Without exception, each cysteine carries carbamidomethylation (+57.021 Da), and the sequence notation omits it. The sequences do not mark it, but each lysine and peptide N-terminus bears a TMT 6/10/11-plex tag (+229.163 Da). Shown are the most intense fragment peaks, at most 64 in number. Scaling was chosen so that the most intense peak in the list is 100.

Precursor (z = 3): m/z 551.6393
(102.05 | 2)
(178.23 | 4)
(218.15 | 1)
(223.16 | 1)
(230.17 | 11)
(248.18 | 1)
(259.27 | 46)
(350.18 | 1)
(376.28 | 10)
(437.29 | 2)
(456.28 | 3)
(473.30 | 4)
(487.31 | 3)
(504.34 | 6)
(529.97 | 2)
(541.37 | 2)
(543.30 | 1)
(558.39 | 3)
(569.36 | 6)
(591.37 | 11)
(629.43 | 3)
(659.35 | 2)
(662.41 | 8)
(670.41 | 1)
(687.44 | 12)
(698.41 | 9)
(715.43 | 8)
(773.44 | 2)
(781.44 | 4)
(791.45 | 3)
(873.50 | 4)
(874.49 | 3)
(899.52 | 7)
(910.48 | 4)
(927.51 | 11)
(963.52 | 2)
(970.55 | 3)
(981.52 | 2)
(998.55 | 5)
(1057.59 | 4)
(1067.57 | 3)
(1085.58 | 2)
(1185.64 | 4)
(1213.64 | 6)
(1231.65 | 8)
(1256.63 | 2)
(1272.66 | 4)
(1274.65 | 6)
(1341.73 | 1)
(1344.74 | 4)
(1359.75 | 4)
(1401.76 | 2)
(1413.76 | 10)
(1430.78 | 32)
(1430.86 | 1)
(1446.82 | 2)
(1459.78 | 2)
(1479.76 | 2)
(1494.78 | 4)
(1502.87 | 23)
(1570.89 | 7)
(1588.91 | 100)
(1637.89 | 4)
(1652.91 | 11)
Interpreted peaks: {"imm(E)": 102.05, "intact tag": 230.17, "y1+": 376.28, "b2-NH3+": 456.28, "b2+": 473.30, "y2-NH3+": 487.31, "y2+": 504.34, "a3+": 558.39, "b3-NH3+": 569.36, "y3+": 591.37, "y4+": 662.41, "a4+": 687.44, "b4-NH3+": 698.41, "b4+": 715.43, "y5-H2O+": 773.44, "y5+": 791.45, "y6-CH4SO+": 874.49, "b6-CH4SO+": 927.51, "b7-CH4SO+": 998.55, "b8-CH4SO+": 1085.58, "b9-CH4SO+": 1213.64, "prec+": 1652.91}
Top candidate: SRLEM(ox)EASQK - 0.99
Mods: oxidation on M5
Elemental formula: C63[13C]8H123N17[15N]2O23S
Precursor mass error: -0.5 ppm
Explained intensity: 30%
Bonds covered: 7 of 9
Measured neutral mass: 1651.896 Da
Order not shown by the fragments: S1-R2, L3-E4

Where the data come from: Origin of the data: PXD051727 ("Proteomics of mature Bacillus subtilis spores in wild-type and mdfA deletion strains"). Species of origin: Bacillus subtilis PY79. Conditions of this sample: strain: PY79; material: mature spores; extract: high pH reversed-phase peptide fraction; fraction: 3. Proteolysis was carried out with trypsin. The mass spectrometer was Orbitrap Fusion.